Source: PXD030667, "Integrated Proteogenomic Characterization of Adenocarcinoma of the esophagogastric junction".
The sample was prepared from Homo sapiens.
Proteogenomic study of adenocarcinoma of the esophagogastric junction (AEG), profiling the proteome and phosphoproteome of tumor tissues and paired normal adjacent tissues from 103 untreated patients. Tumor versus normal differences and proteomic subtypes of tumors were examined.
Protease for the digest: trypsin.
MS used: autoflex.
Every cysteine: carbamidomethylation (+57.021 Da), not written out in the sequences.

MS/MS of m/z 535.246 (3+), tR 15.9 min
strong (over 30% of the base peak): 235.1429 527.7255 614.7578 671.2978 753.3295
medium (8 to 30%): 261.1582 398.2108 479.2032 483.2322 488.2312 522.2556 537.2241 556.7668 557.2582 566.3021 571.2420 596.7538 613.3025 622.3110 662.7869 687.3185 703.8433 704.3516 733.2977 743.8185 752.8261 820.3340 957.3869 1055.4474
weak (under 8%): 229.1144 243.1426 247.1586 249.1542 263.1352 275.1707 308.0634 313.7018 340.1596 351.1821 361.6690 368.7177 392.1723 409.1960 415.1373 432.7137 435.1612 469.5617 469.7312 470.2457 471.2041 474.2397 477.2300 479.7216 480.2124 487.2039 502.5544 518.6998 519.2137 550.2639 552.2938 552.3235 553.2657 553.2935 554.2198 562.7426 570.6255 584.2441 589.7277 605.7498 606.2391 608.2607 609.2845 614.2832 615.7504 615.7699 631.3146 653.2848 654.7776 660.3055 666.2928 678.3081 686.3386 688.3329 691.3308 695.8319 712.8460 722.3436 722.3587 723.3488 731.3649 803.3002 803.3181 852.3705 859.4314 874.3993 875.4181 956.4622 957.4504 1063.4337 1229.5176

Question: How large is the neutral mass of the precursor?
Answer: By the relation M = (m/z − 1.00728) × 3, M is 1602.716 Da.

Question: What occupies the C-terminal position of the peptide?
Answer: Lysine [K].

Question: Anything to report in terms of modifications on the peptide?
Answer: Yes: phosphorylation on S9.

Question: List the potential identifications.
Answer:
1. VYISSPHSS[+79.9663]PAHNK, probability 95%

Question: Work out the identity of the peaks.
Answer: [(235.1429, "a2"), (243.1426, "y2-H2O"), (261.1582, "y2"), (263.1352, "b2"), (398.2108, "y3"), (479.2032, "y8^2"), (519.2137, "y9-NH3^2"), (522.2556, "y10-H3PO4^2"), (527.7255, "y9^2"), (566.3021, "y5"), (571.2420, "y10^2"), (605.7498, "y11-H2O^2"), (606.2391, "y11-NH3^2"), (614.7578, "y11^2"), (622.3110, "y12-H3PO4^2"), (662.7869, "y12-NH3^2"), (671.2978, "y12^2"), (703.8433, "y13-H3PO4^2"), (722.3587, "y7-H3PO4"), (733.2977, "y6"), (743.8185, "y13-H2O^2"), (752.8261, "y13^2"), (803.3002, "y7-NH3"), (820.3340, "y7"), (956.4622, "y9-H3PO4"), (957.3869, "y8")]

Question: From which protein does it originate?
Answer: WD repeat-containing protein 11 (WDR11, Q9BZH6), residues 201 to 214.

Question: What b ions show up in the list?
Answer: b2.